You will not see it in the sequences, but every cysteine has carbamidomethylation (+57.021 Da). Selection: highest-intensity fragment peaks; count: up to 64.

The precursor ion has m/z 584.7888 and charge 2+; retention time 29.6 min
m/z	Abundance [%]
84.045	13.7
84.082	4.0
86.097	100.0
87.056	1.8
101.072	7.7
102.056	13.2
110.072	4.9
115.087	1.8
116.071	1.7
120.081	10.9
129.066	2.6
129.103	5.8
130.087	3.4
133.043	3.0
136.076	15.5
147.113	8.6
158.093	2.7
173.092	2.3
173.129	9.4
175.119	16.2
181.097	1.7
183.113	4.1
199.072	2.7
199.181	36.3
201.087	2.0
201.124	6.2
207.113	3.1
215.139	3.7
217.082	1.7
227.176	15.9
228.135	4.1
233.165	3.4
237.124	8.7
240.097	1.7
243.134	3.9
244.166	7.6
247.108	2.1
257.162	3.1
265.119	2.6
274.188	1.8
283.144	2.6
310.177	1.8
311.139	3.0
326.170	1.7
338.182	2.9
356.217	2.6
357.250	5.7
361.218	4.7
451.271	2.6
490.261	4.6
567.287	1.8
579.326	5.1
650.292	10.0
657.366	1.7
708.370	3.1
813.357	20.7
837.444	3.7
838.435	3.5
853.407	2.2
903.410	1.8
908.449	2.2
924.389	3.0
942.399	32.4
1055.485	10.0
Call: ILEYCESVR
Estimated confidence: almost certain, 99%
Modified residues: only the fixed ones
Intensity explained: 69%
Cleavages seen: 8 of 8
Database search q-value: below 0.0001
Precursor neutral mass: 1167.563 Da
Order taken from the database: none
Marked peaks: 84.045 = imm. E-H2O, 86.097 = imm. L/I, 102.056 = imm. E, 133.043 = imm. C(cam), 136.076 = imm. Y, 158.093 = y1-NH3, 175.119 = y1, 199.072 = internal ES-H2O, 199.181 = a2, 215.139 = internal LE-CO, 217.082 = internal ES, 227.176 = b2, 237.124 = y4-NH3++, 243.134 = internal LE, 257.162 = y2-NH3, 274.188 = y2, 356.217 = b3, 361.218 = y3, 490.261 = y4, 650.292 = y5, 813.357 = y6, 924.389 = y7-H2O, 942.399 = y7, 1055.485 = y8

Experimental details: Peptides were produced with trypsin as the protease. Which fragmentation method? HCD.